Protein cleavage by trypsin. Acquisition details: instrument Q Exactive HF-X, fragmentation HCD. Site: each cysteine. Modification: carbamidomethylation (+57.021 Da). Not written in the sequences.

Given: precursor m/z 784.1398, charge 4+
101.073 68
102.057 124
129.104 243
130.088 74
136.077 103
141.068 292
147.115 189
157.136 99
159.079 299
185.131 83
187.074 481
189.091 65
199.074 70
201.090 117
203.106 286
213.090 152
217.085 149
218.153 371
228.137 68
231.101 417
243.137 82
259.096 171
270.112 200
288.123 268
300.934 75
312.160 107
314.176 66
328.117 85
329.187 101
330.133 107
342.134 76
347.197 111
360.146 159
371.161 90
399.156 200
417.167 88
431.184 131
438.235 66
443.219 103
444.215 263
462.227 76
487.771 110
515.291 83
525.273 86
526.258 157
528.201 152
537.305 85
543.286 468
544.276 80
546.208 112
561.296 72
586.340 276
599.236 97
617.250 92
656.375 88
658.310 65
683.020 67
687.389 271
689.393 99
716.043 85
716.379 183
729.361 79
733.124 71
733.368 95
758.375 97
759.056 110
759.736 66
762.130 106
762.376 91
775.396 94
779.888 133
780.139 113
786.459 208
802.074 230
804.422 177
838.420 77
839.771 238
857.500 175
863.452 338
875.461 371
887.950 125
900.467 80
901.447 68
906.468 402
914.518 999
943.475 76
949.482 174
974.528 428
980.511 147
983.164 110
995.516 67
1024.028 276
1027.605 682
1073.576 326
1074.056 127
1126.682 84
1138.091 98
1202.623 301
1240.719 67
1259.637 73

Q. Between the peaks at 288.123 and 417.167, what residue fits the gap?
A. With a residue mass of 129.043, glutamate (E) matches the gap of 129.044.

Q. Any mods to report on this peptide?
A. Modifications to report: none.

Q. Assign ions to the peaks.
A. {"y1 +K": 147.115, "y2 +A": 218.153, "y3 +E": 347.197, "y4 +D": 462.227, "y5 +V": 561.296, "y6 +K": 689.393, "y7 +D": 804.422, "y8 +A": 875.461, "y8++": 438.235, "y9 +V": 974.528, "y9++": 487.771, "y10++ +V": 537.305, "y13++ +TQE": 716.379, "y15++ +ED": 838.420, "y16++ +V": 887.950, "y18++ +GK": 980.511, "y19++ +S": 1024.028, "y19+++": 683.020, "y20+++ +V": 716.043, "y21++ +E": 1138.091, "y21+++": 759.056, "y22+++ +E": 802.074, "y23+++ +I": 839.771, "y24+++ +A": 863.452, "y25+++ +E": 906.468, "y26+++ +E": 949.482, "y27+++ +T": 983.164, "b2 +AD": 187.074, "b3 +T": 288.123, "b4 +E": 417.167, "b5 +E": 546.208, "b6 +A": 617.250, "y1-H2O": 129.104, "y1-NH3": 130.088, "y3-H2O": 329.187, "y4-H2O": 444.215, "y5-H2O": 543.286, "b3-H2O": 270.112, "b4-H2O": 399.156, "b5-H2O": 528.201, "b6-H2O": 599.236, "a2": 159.079, "precursor-NH3++++": 779.888, "int AI-CO": 157.136, "int AI": 185.131, "int DT-CO": 189.091, "int DT-H2O": 199.074, "int EA": 201.090, "int TE-CO": 203.106, "int TE-H2O": 213.090, "int DT": 217.085, "int TE": 231.101, "int IE": 243.137, "int EE": 259.096, "int EAI": 314.176, "int EEA": 330.133, "int TEE-H2O": 342.134, "int TEE": 360.146, "int TEEA": 431.184, "int EEAI": 443.219, "Imm-Q": 101.073, "Imm-E": 102.057, "precursor-NH3++++ isotope": 780.139}

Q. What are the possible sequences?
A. ADTEEAIEEVSGKVEDTQEVVADKVDEAK 0.99

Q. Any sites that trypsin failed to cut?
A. 2, on the C-terminal side of K13 and K24.